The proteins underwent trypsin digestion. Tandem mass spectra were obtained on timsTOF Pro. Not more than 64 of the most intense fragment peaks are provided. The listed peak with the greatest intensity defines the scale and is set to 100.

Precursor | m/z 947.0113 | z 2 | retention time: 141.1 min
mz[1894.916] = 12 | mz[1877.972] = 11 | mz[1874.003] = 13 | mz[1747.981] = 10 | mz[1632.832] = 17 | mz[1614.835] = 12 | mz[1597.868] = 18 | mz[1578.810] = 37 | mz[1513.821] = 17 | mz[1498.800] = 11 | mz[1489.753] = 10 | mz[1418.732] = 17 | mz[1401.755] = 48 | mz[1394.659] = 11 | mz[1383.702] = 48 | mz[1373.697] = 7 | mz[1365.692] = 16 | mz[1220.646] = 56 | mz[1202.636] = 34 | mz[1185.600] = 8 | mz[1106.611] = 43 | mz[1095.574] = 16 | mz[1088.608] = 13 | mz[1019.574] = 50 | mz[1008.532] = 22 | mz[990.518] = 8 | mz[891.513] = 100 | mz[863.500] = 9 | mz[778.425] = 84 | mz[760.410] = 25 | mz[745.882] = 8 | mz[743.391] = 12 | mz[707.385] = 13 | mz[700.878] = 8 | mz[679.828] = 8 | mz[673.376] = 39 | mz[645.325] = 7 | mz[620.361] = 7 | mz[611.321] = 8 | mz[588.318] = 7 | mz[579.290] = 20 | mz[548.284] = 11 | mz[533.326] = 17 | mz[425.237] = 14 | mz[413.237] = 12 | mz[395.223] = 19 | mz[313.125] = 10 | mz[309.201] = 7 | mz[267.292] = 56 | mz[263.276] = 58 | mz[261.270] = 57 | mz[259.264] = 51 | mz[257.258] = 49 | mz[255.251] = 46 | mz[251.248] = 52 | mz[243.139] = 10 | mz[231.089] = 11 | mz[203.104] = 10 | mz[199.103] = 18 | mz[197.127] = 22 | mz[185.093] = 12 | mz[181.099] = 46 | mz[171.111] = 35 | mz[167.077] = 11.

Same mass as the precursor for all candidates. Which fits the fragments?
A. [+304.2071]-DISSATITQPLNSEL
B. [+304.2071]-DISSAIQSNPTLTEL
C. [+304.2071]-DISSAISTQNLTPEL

B

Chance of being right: 99%
What each peak is: internal PTLT = 413.237, b2 = 533.326, b3 = 620.361, y6 = 673.376, b4 = 707.385, b5-H2O = 760.410, b5 = 778.425, b6 = 891.513, b7 = 1019.574, b8-H2O = 1088.608, b8 = 1106.611, b9-H2O = 1202.636, b9 = 1220.646, b11 = 1418.732, b12-H2O = 1513.821, b13-H2O = 1614.835